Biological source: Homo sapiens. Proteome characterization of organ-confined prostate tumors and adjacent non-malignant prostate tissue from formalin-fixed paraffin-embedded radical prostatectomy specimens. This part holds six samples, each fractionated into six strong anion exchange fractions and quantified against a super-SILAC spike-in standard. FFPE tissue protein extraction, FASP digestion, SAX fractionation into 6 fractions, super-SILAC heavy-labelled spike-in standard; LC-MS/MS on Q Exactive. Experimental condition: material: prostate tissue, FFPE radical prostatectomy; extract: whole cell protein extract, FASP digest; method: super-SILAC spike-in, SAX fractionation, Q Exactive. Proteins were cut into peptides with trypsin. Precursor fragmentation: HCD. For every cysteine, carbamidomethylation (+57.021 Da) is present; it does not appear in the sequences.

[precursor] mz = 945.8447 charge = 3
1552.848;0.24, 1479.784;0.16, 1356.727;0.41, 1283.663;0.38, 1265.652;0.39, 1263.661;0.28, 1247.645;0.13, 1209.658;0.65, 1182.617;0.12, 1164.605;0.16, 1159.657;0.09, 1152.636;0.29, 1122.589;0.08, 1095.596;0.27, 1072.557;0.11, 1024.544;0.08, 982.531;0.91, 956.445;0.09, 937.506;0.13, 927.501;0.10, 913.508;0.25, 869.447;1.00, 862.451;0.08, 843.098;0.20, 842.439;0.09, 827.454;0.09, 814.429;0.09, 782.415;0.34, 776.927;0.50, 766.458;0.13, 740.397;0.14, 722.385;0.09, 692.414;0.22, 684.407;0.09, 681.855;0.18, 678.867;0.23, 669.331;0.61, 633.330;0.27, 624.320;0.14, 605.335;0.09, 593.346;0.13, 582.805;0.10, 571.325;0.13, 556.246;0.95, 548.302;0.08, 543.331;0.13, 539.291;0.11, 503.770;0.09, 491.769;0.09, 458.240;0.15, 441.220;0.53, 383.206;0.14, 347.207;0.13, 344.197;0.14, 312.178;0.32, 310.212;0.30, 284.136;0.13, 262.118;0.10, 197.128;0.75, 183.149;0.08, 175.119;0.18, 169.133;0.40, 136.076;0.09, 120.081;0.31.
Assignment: VPIPWVSGTSASTPVFGGILSLIN(+0.98)EHR (tentative) / PVIPWVSGTSASTPVFGGILSLIN(+0.98)EHR (tentative)
These differ by one swap of neighbours.
Precursor neutral mass: 2834.512 Da
Identified fragments (top candidate):
120.08 → immonium F
169.13 → a2
175.12 → y1
197.13 → b2
262.12 → internal FGG
310.21 → b3
312.18 → y2
344.20 → internal PVF
383.21 → internal PWV
441.22 → y3
458.24 → internal PVFGG
491.77 → y8++
556.25 → y4
571.33 → internal PVFGGI
593.35 → b5
605.34 → y11++
669.33 → y5
678.87 → y12++
692.41 → b6
776.93 → y14++
782.42 → y6
827.45 → y15++
862.45 → y16-NH3++
869.45 → y7
937.51 → b9
982.53 → y8
1024.54 → b10
1072.56 → y21++
1152.64 → y10
1164.61 → b12-H2O
1182.62 → b12
1209.66 → y11
1263.66 → y24++
1265.65 → b13-H2O
1283.66 → b13
1356.73 → y12
1479.78 → b15
1552.85 → y14